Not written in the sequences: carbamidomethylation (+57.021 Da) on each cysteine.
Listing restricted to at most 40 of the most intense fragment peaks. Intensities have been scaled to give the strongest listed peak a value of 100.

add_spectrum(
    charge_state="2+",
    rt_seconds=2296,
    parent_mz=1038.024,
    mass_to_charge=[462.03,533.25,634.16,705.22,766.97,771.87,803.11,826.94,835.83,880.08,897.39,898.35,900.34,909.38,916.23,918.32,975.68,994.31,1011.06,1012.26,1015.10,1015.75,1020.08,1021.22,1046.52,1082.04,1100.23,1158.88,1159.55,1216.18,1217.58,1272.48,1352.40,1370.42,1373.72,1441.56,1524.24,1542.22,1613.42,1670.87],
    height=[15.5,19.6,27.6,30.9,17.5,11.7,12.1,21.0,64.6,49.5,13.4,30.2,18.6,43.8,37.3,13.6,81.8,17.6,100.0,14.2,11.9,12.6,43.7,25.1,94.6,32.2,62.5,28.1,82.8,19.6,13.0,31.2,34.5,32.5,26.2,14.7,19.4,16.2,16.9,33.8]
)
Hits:
1. EQFPEATLIAGNVATAEGTR, almost certain
Modified residues: none
Calculated monoisotopic mass: 2074.0331 Da
Backbone bonds with an ion: 12 of 19
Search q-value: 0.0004
Protein: Inosine-5'-monophosphate dehydrogenase (guaB, A0A2T5IIF9)
Species: Trichococcus patagoniensis
Residues the ladder does not order: E1-Q2, P4-A6, N12-V13, E17-R20
Matched peaks:
  462.03 y4
  533.25 y5
  634.16 y6
  705.22 y7
  803.11 b7
  826.94 y17-H2O++
  835.83 y17++
  898.35 b8-H2O
  900.34 y9-H2O or y18-H2O++
  909.38 y18++
  916.23 b8
  918.32 y9
  975.68 y10
  1046.52 y11
  1100.23 b10
  1159.55 y12
  1272.48 y13
  1370.42 b13
  1373.72 y14
  1441.56 b14
  1670.87 y17

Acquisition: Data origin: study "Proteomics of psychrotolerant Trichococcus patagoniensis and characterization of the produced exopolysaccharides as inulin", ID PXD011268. This sample is of Trichococcus patagoniensis origin. Conditions of this sample: strain: DSM 18806T; material: cells; treatment: growth at 30 °C; extract: French press lysate, in-gel tryptic digest; fraction: gel slice b. Proteolysis was carried out with trypsin. The measurements used LTQ Orbitrap as the mass spectrometer and CID for fragmentation. Fragment masses are of low resolution, good to about 0.5 m/z.